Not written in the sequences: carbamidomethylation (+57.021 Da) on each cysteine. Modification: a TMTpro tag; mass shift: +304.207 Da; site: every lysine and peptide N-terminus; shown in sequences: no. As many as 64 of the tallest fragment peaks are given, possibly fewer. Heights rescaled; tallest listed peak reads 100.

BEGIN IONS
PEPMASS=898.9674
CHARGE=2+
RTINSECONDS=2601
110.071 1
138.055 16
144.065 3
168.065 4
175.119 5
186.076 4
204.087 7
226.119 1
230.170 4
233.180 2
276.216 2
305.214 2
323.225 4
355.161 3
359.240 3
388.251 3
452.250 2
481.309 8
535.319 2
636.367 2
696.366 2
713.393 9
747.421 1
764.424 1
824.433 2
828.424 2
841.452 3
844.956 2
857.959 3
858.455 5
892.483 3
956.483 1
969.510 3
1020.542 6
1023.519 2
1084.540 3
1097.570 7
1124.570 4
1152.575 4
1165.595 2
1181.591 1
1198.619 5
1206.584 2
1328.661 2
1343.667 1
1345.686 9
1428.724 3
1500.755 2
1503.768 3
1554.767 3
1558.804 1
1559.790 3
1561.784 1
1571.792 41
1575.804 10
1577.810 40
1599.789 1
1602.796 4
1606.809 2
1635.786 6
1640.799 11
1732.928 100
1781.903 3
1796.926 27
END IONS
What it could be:
* M(+15.99)FTQQQPQELAR (confidence 0.90)
Molecular formula: C71[13C]7H126N20[15N]2O24S | Monoisotopic mass: 1795.9212 Da | Cleavages seen: 9 of 11
Assignments: 1796.93 = p | 713.39 = y6 | 1345.69 = y11 | 1097.57 = y9 | 1020.54 = b6-64 | 175.12 = y1 | 1198.62 = y10 | 892.48 = b5-64 | 1084.54 = b6 | 841.45 = y7 | 969.51 = y8 | 359.24 = y3 | 696.37 = y6-17 | 452.25 = b1 | 305.21 = tag ion | 824.43 = y7-17 | 828.42 = b4 | 1328.66 = y11-17 | 535.32 = b2-64 | 636.37 = b3-64 | 764.42 = b4-64 | 956.48 = b5 | 1181.59 = b7

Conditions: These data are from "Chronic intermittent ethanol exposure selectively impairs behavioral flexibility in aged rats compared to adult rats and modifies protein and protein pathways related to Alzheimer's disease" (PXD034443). The sample under study is from Rattus norvegicus. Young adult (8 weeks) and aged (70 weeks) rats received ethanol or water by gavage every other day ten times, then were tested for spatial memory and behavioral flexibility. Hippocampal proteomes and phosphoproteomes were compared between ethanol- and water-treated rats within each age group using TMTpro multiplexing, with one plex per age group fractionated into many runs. The sample: material: hippocampus; time: young adult (8 weeks old at start); tmt mix: ethanol gavage and water gavage rats; fraction: 21. For digestion, trypsin was used. The peptides were measured on Q Exactive HF.